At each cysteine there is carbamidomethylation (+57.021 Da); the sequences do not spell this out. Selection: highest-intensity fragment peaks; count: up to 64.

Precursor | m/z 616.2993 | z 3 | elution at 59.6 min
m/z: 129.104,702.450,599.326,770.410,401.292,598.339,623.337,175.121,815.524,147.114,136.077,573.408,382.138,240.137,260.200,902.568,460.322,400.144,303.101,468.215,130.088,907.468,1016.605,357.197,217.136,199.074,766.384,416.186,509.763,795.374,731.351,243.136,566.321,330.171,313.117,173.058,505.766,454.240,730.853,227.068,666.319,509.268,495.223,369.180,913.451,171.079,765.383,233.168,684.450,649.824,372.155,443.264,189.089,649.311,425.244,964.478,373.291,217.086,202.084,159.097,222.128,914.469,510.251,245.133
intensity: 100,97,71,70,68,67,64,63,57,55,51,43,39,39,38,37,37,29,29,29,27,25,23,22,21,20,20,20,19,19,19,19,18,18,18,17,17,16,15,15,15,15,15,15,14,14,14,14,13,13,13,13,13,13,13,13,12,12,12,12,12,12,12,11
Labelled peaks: 175.121 (y1 +R), 566.321 (y4 +PFF), 623.337 (y5 +G), 770.410 (y6 +F), 907.468 (y7 +H), 454.240 (y7++), 649.311 (y10++ +FDQ), 730.853 (y11++ +Y), 795.374 (y12++ +E), 509.763 (y8-NH3++), 240.137 (b2-H2O), 369.180 (b3-H2O), 136.077 (imm Y), 731.351 (y11++ isotope)
Best match: EKEYFDQHFGPFFR (secure)
Molecular formula: C89H115N21O23
Monoisotopic mass: 1845.8475 Da
Backbone bonds with an ion: 8 of 13
Protein's organism: Homo sapiens
Precursor neutral mass: 1845.876 Da
Cleavage: one end was not made by the enzyme
Order taken from the database: E1-K2, F5-Q7, P11-F13

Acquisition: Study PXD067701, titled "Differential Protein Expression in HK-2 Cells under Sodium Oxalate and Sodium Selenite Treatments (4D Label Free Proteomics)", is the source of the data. Taxon: Homo sapiens. Conditions of this sample: strain: HK-2; material: cells. Protease: trypsin. Instrument: Q Exactive, HCD.